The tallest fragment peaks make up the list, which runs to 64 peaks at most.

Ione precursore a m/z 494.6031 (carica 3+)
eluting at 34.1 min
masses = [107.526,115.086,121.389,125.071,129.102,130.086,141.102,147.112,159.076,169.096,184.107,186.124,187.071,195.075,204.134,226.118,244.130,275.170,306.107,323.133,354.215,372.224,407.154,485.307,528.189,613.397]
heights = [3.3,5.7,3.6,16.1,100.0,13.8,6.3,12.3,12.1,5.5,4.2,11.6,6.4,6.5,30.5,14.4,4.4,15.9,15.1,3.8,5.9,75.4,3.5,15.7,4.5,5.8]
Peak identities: y1-H2O 129.102, y1-NH3 130.086, internal PA-CO 141.102, y1 147.112, internal TG 159.076, internal PA 169.096, a2 184.107, y2-H2O 186.124, internal GE 187.071, b2-NH3 195.075, y2 204.134, internal PQ 226.118, y3 275.170, b3-NH3 323.133, y4-H2O 354.215, y4 372.224, y5 485.307, y6 613.397
Proposed sequence: NPQTGEEIKIPAGK (0.90)
Mods: none
Elemental formula: C64H108N18O22
Error: -0.7 ppm
Share of listed intensity explained: 86%
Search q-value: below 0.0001
Precursor neutral mass: 1480.787 Da
Order not shown by the fragments: N1-I8

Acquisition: The sample was obtained from Microbacterium sp. LEw-1055. Sample conditions: strain: Viu22. The digesting enzyme was trypsin. Source instrument: Q Exactive HF.